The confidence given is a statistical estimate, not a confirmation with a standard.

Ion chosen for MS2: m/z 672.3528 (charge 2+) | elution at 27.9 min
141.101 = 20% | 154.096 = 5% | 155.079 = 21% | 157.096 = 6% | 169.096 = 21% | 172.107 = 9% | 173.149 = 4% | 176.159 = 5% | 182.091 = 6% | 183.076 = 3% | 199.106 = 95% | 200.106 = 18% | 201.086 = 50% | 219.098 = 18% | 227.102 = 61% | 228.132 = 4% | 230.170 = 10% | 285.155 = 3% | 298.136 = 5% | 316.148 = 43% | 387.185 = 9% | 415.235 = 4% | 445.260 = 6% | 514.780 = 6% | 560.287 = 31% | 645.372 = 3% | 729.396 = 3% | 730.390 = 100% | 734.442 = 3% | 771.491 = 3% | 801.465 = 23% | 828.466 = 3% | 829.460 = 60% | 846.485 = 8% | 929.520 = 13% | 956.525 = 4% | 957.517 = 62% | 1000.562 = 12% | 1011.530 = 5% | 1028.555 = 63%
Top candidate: [TMT6plex]-SQDLGVQAPEA - 99%
Elemental formula: C54[13C]4H95N14[15N]O21
Precursor error: -1.6 ppm
Cleavages seen: 7 of 10
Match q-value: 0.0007
Neutral mass: 1342.691 Da
Order taken from the database: S1-Q2, L4-G5, E10-A11
Fragment ions:
141.101 = 20% int AP-CO | 154.096 = 5% unassigned | 155.079 = 21% unassigned | 157.096 = 6% int GV | 169.096 = 21% int AP | 172.107 = 9% unassigned | 173.149 = 4% unassigned | 176.159 = 5% unassigned | 182.091 = 6% unassigned | 183.076 = 3% unassigned | 199.106 = 95% int PE-CO | 200.106 = 18% unassigned | 201.086 = 50% y2-H2O | 219.098 = 18% y2 | 227.102 = 61% int PE | 228.132 = 4% int VQ | 230.170 = 10% whole tag | 285.155 = 3% int GVQ | 298.136 = 5% y3-H2O | 316.148 = 43% y3 | 387.185 = 9% y4 | 415.235 = 4% unassigned | 445.260 = 6% b2 | 514.780 = 6% unassigned | 560.287 = 31% b3 | 645.372 = 3% unassigned | 729.396 = 3% unassigned | 730.390 = 100% b5 | 734.442 = 3% unassigned | 771.491 = 3% unassigned | 801.465 = 23% a6 | 828.466 = 3% unassigned | 829.460 = 60% b6 | 846.485 = 8% unassigned | 929.520 = 13% a7 | 956.525 = 4% unassigned | 957.517 = 62% b7 | 1000.562 = 12% a8 | 1011.530 = 5% b8-NH3 | 1028.555 = 63% b8

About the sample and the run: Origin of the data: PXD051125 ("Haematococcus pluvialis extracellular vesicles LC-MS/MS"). Recorded for this sample: organism: Haematococcus pluvialis; material: extracellular vesicles from culture medium; treatment: high light (350 µmol/m2/s) and sodium acetate (45 mM) stress; extract: exosome protein extraction kit, tryptic peptides; method: TMT labelling, HPLC fractionation, LC-MS/MS. Proteolysis was carried out with trypsin.